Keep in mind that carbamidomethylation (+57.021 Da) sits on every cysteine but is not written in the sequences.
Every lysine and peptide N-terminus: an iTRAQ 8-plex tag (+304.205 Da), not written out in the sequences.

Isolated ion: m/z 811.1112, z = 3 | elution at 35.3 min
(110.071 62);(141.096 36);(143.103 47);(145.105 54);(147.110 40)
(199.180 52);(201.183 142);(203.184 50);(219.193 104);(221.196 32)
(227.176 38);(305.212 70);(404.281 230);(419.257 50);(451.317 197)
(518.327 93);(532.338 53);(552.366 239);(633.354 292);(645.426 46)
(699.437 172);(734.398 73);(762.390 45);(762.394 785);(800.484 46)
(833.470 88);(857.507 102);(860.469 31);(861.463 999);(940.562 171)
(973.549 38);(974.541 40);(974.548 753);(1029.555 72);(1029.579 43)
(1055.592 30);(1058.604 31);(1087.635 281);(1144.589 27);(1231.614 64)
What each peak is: 451.317 y1 +K, 552.366 y2 +T, 699.437 y3 +F, 800.484 y4 +T, 857.507 y5 +G, 1029.555 y7 +GN[+0.9840], 1144.589 y8 +D, 1231.614 y9 +S, 404.281 b1 +V, 518.327 b2 +N, 633.354 b3 +D, 762.394 b4 +E, 861.463 b5 +V, 974.548 b6 +L, 1087.635 b7 +L, 734.398 a4, 833.470 a5, 199.180 internal-LL-28, 227.176 internal-LL, 305.212 intact tag
Sequence: VNDEVLLLSDGN[+0.9840]GTFTK, 95%
Mods: deamidation on N12
Precursor error: +0.6 ppm
Matched intensity: 80%
Backbone bonds with an ion: 15 of 16
Measured neutral mass: 2430.312 Da
Order not shown by the fragments: G11-N12

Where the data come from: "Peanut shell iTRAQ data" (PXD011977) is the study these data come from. The material is from Arachis hypogaea. iTRAQ-labelled peptides pooled, fractionated by high-pH (pH 9.8) reversed-phase HPLC on a Prominence system, fractions analysed on a TripleTOF 5600. The digest was prepared with trypsin. MS used: TripleTOF 5600.